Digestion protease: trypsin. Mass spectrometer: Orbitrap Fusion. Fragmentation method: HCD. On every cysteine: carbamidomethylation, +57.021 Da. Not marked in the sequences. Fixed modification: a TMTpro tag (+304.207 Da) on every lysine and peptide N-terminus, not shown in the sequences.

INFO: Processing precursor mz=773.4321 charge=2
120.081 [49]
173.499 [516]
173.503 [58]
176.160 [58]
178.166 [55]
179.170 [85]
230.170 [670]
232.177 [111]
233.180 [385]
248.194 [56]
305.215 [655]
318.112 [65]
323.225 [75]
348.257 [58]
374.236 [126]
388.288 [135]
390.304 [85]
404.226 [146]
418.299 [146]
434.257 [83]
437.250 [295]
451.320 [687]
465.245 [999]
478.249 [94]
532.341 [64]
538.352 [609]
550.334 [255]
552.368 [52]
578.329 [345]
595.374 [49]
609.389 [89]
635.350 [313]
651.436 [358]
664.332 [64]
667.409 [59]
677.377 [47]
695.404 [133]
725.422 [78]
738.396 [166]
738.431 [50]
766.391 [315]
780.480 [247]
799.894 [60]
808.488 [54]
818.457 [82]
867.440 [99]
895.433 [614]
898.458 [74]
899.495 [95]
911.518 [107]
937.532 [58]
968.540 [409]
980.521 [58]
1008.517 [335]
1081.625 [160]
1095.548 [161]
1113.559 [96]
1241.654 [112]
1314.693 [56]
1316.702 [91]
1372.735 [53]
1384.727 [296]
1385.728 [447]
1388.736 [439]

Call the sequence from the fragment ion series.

With a charge of 2+, the precursor at m/z 773.4321 amounts to 1544.850 Da as a neutral molecule.

y series, reading in from the C-terminus, initial value water plus a proton (19.018):
y1 451.320: +432.302 = K(+304.21)
y2 538.352: +87.032 = S
y3 651.436: +113.084 = L/I
y4 780.480: +129.044 = E
y5 911.518: +131.038 = M
y6 968.540: +57.022 = G
y7 1081.625: +113.085 = L/I
Step from the final y ion to the whole peptide (MH+): 464.23 = C(+57.02) with the terminal +304.21

b ladder from the N-terminus, baseline proton = 1.007:
b1 465.245: +464.238 = C(+57.02) with the terminal +304.21
b2 578.329: +113.084 = L/I
b3 635.350: +57.021 = G
b4 766.391: +131.041 = M
b5 895.433: +129.042 = E
b6 1008.517: +113.084 = L/I
b7 1095.548: +87.031 = S
Final b -> MH+ less water: 432.30 = K(+304.21)

Record: peptide CIGMELSK, matched; mass 1544.855 Da, calculated. These steps cannot tell L from I.

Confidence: 99%
Fragment ions:
b1+	465.245
y1+	451.320
intact tag	305.215
b5+	895.433
y2+	538.352
y6+	968.540
y3+	651.436
b2+	578.329
b6+	1008.517
b4+	766.391
b3+	635.350
a1+	437.250
a2+	550.334
y4+	780.480
a4+	738.396
b7+	1095.548
y7+	1081.625
y5+	911.518
a5+	867.440
int. GME	318.112
a6+	980.521